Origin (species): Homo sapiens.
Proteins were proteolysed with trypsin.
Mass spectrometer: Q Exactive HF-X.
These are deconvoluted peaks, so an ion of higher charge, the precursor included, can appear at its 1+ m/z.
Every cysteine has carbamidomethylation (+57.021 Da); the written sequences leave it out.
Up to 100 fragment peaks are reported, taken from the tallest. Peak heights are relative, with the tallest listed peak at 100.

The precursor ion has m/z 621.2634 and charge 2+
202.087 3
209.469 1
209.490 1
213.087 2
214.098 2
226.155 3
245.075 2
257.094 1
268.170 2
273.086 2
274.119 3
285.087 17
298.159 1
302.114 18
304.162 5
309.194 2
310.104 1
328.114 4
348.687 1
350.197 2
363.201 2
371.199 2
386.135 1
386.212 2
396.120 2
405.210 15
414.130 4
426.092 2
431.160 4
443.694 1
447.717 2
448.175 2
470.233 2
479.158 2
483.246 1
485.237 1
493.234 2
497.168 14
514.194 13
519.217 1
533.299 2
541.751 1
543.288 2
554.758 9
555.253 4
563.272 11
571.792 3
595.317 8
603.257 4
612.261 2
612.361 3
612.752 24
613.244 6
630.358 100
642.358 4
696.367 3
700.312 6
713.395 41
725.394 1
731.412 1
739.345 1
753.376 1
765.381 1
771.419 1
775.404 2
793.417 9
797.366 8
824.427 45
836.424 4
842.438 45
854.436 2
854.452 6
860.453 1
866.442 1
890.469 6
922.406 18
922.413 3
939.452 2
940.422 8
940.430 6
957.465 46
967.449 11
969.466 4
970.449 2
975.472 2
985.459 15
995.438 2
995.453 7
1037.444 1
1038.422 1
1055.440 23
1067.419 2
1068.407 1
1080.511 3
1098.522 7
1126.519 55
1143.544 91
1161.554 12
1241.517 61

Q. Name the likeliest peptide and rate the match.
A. WDET(ph)PKTER
Assignment confidence: confident
Alternative assignments: nothing close

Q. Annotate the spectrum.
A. int. PK at 226.155, int. DE at 245.075, a(2)+ at 274.119, b(2)+ at 302.114, y(2)+ at 304.162, y(3)+ at 405.210, int. DET(ph) at 426.092, b(3)+ at 431.160, b(4)-H3PO4+ at 514.194, y(8)-H2O++ at 519.217, y(4)+ at 533.299, p-H2O++ at 612.261, p-NH3++ at 612.752, y(5)+ at 630.358, y(6)-H3PO4+ at 713.395, b(6)-H3PO4+ at 739.345, y(7)-H3PO4+ at 842.438, y(7)-H2O+ at 922.406, y(7)+ at 940.422, y(8)-H3PO4+ at 957.465, y(8)-NH3+ at 1038.422, y(8)+ at 1055.440, b(8)+ at 1067.419, p+ at 1241.517